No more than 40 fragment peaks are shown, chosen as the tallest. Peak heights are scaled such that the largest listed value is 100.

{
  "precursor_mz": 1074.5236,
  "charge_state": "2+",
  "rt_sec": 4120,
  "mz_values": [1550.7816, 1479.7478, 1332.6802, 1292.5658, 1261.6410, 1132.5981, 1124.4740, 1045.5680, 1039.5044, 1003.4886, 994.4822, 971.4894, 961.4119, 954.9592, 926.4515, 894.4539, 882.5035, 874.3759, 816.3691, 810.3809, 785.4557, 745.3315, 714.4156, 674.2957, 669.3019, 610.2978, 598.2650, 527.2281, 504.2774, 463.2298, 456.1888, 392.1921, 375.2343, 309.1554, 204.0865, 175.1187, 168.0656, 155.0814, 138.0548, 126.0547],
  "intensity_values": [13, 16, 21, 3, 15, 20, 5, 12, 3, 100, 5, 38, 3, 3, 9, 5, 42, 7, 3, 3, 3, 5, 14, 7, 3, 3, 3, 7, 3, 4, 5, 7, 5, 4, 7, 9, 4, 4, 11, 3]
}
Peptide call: AAPGP(+15.99)GMAFAESYPAPIETVR (60%); alternatively AAPGPGM(+15.99)AFAESYPAPIETVR (35%)
Fragment ions under the best match:
175.1187 y(1)
375.2343 y(3)
504.2774 y(4)
714.4156 y(6)
785.4557 y(7)
882.5035 y(8)
1045.5680 y(9)
1132.5981 y(10)
1261.6410 y(11)
1332.6802 y(12)
1479.7478 y(13)
1550.7816 y(14)
926.4515 y(17)^2+
954.9592 y(18)^2+
1003.4886 y(19)^2+
598.2650 b(7)
669.3019 b(8)
816.3691 b(9)
994.4822 y(19)-H2O^2+
392.1921 b(5)-H2O
155.0814 internal PG
456.1888 internal PGP(+15.99)GM
527.2281 internal PGP(+15.99)GMA

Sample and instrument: Origin (species): Dicentrarchus labrax. Digested with trypsin. Spectra from Orbitrap Exploris 480.